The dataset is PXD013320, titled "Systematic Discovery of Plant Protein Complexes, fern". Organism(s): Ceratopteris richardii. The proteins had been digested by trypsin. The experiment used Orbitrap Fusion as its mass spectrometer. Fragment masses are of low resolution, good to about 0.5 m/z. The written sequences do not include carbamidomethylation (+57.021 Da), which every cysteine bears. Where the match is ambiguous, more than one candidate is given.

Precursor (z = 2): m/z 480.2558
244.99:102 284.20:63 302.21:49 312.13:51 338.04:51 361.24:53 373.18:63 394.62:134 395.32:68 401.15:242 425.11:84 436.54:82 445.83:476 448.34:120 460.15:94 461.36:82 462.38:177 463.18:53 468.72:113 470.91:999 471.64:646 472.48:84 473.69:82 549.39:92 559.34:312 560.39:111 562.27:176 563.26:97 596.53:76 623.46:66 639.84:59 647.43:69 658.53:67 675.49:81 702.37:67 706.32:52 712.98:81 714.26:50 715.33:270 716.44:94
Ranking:
1. DEGVVVDVK | 99%
Modified residues: none
Molecular formula: C41H70N10O16
Calculated mass: 958.4971 Da
Bond coverage: 6 of 8
Protein's organism: Ceratopteris richardii
Observed mass: 958.497 Da
Order not fixed by the main ion series: D1-E2, V8-K9
Labelled peaks:
244.99 102 b2
284.20 63 b3-H2O
302.21 49 b3
312.13 51 unknown
338.04 51 unknown
361.24 53 y3
373.18 63 a4
394.62 134 unknown
395.32 68 unknown
401.15 242 b4
425.11 84 unknown
436.54 82 unknown
445.83 476 unknown
448.34 120 unknown
460.15 94 y4
461.36 82 unknown
462.38 177 unknown
463.18 53 unknown
468.72 113 unknown
470.91 999 precursor-H2O²⁺
471.64 646 unknown
472.48 84 unknown
473.69 82 unknown
549.39 92 unknown
559.34 312 y5
560.39 111 y5 iso1
562.27 176 unknown
563.26 97 unknown
596.53 76 unknown
623.46 66 unknown
639.84 59 unknown
647.43 69 unknown
658.53 67 y6
675.49 81 unknown
702.37 67 unknown
706.32 52 unknown
712.98 81 unknown
714.26 50 b7
715.33 270 y7
716.44 94 y7 iso1